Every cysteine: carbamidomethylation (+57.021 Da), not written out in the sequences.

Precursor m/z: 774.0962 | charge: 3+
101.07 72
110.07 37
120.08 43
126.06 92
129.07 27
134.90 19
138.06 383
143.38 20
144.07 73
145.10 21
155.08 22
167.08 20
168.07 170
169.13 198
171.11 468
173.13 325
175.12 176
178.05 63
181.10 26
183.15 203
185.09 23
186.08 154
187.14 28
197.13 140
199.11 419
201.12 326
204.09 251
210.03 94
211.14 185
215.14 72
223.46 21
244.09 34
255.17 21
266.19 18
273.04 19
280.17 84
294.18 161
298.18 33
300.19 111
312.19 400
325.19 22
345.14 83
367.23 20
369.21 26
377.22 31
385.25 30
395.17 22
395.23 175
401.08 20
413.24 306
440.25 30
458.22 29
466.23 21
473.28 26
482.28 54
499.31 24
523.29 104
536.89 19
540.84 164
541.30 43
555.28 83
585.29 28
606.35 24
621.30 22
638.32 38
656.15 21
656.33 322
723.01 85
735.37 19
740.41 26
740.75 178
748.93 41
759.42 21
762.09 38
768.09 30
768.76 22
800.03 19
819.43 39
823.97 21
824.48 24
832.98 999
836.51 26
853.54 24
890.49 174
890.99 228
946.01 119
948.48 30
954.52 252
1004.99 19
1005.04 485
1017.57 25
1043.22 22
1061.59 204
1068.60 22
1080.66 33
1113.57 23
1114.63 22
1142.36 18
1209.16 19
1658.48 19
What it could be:
1) TPLTQDPASITDNLLQLPARR 98%
Modifications: none
Precursor error: +5.2 ppm
Intensity explained: 72%
Cleavages seen: 11 of 20
Measured neutral mass: 2319.267 Da
Assigned peaks: 101.07 (immonium Q) | 171.11 (a2) | 173.13 (internal SI-CO) | 175.12 (y1) | 181.10 (b2-H2O) | 183.15 (internal PL-CO) | 187.14 (internal LT-CO) | 197.13 (internal LT-H2O) | 199.11 (b2) | 201.12 (internal SI) | 211.14 (internal PL) | 215.14 (internal LT) | 244.09 (internal QD) | 294.18 (b3-H2O) | 312.19 (b3) | 345.14 (internal TQD) | 369.21 (internal PASI) | 385.25 (a4) | 395.23 (b4-H2O) | 413.24 (b4) | 440.25 (internal PLTQ) | 458.22 (internal LTQD) | 482.28 (y4-NH3) | 499.31 (y4) | 523.29 (b5-H2O) | 540.84 (y9²⁺) | 541.30 (b5) | 555.28 (internal PLTQD) | 585.29 (internal PASITD) | 638.32 (b6-H2O) | 656.33 (b6) | 735.37 (b7-H2O) | 740.41 (y20³⁺) | 748.93 (y13²⁺) | 768.09 (parent-H2O³⁺) | 823.97 (y15-H2O²⁺) | 824.48 (y15-H2O²⁺ isotope) | 832.98 (y15²⁺) | 836.51 (y7-NH3) | 853.54 (y7) | 890.49 (y16²⁺) | 890.99 (y16²⁺ isotope) | 946.01 (y17-NH3²⁺) | 954.52 (y17²⁺) | 1005.04 (y18²⁺) | 1061.59 (y19²⁺) | 1080.66 (y9)

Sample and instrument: The sample under study is from Homo sapiens. Sample details: strain: U2OS; material: cells; method: Q Exactive HF; fraction: F3. Proteins were cut into peptides with trypsin. Precursor fragmentation: HCD.